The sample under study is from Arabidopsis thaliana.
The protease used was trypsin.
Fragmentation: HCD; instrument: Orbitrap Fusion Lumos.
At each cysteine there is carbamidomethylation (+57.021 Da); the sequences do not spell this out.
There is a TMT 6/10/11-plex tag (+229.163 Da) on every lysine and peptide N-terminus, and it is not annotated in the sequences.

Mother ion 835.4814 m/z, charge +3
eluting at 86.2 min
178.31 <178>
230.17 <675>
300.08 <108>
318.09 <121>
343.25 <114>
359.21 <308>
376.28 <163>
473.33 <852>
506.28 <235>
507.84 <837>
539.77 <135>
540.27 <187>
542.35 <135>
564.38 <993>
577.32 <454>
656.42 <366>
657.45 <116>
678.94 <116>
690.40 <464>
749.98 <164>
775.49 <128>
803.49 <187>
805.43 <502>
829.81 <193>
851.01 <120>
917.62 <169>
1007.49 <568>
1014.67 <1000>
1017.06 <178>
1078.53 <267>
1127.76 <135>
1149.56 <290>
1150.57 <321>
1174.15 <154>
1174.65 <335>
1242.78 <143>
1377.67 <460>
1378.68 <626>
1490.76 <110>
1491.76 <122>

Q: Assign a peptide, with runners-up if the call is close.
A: EFAIDSDAALDLPSKPK (99%)

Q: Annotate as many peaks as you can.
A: whole tag at 230.17; int. DSD-18 at 300.08; int. DSD at 318.09; b1 at 359.21; y1 at 376.28; y2 at 473.33; b2 at 506.28; y5(2+) at 507.84; int. PSK at 542.35; y6(2+) at 564.38; b3 at 577.32; b4 at 690.40; b5 at 805.43; precursor-17(3+) at 829.81; y4 at 917.62; b7 at 1007.49; y5 at 1014.67; b8 at 1078.53; y6 at 1127.76; b9 at 1149.56; b9+i at 1150.57; y7 at 1242.78; b11 at 1377.67; b11+i at 1378.68; b12 at 1490.76; b12+i at 1491.76

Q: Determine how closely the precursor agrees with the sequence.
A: Computed m/z 835.4787, giving +3.2 ppm error.

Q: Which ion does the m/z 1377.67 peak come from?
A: m/z: 1377.67 | Ion: b11 | Description: the first 11 residues (EFAIDSDAALD), charge 1+

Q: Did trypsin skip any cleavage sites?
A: No missed cleavages.